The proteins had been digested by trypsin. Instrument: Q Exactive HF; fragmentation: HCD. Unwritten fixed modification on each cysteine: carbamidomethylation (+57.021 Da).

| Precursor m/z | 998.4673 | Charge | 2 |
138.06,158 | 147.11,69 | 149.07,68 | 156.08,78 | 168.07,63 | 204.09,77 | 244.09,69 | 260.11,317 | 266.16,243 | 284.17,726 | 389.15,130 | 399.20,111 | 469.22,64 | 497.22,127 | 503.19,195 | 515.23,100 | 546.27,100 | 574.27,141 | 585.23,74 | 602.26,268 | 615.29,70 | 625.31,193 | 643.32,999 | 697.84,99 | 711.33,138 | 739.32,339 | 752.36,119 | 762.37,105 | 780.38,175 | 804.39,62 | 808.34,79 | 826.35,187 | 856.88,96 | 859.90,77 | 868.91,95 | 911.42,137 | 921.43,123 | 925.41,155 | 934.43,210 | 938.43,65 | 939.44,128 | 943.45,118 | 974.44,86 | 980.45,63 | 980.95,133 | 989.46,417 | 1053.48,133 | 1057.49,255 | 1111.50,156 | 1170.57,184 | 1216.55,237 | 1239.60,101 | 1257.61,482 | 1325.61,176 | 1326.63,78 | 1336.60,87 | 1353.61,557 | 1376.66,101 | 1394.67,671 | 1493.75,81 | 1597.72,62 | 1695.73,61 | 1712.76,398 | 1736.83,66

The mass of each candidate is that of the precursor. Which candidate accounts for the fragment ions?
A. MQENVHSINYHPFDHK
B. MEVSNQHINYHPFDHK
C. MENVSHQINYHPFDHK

A, MQENVHSINYHPFDHK. For the b and y ions, the match counts are 29 for A, 18 for B and 18 for C.

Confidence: 0.99
Explained peaks:
ion	m/z
y(5)	643.32
y(2)	284.17
y(11)	1394.67
b(11)	1353.61
y(10)	1257.61
precursor-H2O++	989.46
b(14)	1712.76
b(6)	739.32
b(2)	260.11
b(5)	602.26
y(8)	1057.49
y(2)-H2O	266.16
b(10)	1216.55
b(4)	503.19
y(5)-H2O	625.31
b(7)	826.35
y(9)	1170.57
a(11)	1325.61
y(6)	780.38
b(15)++	925.41
a(5)	574.27
a(6)	711.33
b(9)	1053.48
b(3)	389.15
b(8)	939.44
int. HPFD	497.22
b(8)-H2O	921.43
y(7)	943.45
y(3)	399.20
y(6)-H2O	762.37
y(10)-H2O	1239.60
y(11)-H2O	1376.66
y(4)	546.27
y(11)++	697.84
b(14)++	856.88
y(14)++	868.91
b(7)-H2O	808.34
y(14)-H2O++	859.90
b(5)-NH3	585.23
y(1)	147.11
int. EN	244.09
y(14)	1736.83
y(13)++	804.39
b(13)	1597.72
b(14)-NH3	1695.73